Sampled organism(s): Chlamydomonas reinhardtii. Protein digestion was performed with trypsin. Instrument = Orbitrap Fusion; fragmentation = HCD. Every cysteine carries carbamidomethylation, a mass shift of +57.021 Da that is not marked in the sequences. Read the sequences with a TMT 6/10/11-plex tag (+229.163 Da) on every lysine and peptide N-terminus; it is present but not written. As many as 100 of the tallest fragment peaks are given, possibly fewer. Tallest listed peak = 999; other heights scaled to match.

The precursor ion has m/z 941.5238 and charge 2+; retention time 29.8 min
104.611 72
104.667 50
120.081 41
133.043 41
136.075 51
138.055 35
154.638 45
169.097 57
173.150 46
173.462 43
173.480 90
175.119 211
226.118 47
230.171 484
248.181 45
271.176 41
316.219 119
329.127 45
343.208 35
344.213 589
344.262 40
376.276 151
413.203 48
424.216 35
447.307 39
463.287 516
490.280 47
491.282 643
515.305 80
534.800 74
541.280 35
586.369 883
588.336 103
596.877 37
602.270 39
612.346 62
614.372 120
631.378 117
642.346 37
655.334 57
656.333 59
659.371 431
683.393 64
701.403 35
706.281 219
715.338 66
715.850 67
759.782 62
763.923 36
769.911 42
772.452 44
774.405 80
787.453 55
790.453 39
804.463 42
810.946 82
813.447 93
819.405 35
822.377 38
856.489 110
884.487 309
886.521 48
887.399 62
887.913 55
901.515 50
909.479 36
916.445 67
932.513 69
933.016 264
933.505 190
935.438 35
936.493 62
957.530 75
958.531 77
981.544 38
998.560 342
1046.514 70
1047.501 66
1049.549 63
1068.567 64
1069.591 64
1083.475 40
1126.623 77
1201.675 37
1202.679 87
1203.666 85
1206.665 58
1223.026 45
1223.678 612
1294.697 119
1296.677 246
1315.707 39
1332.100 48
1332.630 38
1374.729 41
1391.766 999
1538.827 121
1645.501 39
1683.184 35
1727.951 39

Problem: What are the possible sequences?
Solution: NFPAPGAPSLDGAGLLR, near certain

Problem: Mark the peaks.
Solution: y(1) at 175.119, y(6) at 586.369, y(7) at 701.403, y(9) at 901.515, y(10) at 998.560, y(11) at 1069.591, y(12) at 1126.623, y(13) at 1223.678, y(13)^2 at 612.346, y(14) at 1294.697, y(15) at 1391.766, y(16) at 1538.827, y(16)^2 at 769.911, b(1) at 344.213, b(2) at 491.282, b(3) at 588.336, b(4) at 659.371, b(6) at 813.447, b(7) at 884.487, b(8) at 981.544, b(9) at 1068.567, b(11) at 1296.677, y(2)-NH3 at 271.176, y(7)-H2O at 683.393, y(13)-NH3 at 1206.665, y(15)-NH3 at 1374.729, b(4)-NH3 at 642.346, a(1) at 316.219, a(2) at 463.287, a(4) at 631.378, a(7) at 856.489, p-H2O^2 at 932.513, p-NH3^2 at 933.016, int PA at 169.097, int APG at 226.118, int PSLD at 413.203, Imm-F at 120.081, whole tag at 230.171

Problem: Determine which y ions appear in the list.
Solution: y1, y6, y7, y9, y10, y11, y12, y13, y14, y15 and y16.